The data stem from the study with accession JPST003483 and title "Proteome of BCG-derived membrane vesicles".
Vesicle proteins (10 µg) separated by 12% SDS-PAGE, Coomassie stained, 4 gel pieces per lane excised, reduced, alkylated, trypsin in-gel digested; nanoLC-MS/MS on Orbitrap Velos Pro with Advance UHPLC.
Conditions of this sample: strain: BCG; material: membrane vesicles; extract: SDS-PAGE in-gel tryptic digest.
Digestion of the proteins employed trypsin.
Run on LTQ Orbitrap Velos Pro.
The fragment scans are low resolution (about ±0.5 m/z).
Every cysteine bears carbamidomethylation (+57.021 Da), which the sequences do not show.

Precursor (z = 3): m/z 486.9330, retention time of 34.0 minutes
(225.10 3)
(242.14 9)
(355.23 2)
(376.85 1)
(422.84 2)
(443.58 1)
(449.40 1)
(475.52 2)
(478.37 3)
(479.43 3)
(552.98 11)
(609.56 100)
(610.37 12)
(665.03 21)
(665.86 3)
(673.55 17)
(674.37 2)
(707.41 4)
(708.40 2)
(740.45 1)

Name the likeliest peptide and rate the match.
IQLFLHGGDFGVR
Confidence in the match: 0.99

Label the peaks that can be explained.
ion	m/z
y4+	478.37
y7+	707.41
y8++	422.84
y10++	552.98
y11++	609.56
y12++	673.55
b2+	242.14
b3+	355.23
b2-NH3+	225.10
y7+ 13C	708.40

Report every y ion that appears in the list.
y4, y7, y8, y10, y11 and y12.

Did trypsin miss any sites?
Count: 0.

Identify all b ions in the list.
b2 and b3.

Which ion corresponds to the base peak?
Identity of m/z 609.56: y11++ - the last 11 residues (LFLHGGDFGVR), charge 2+.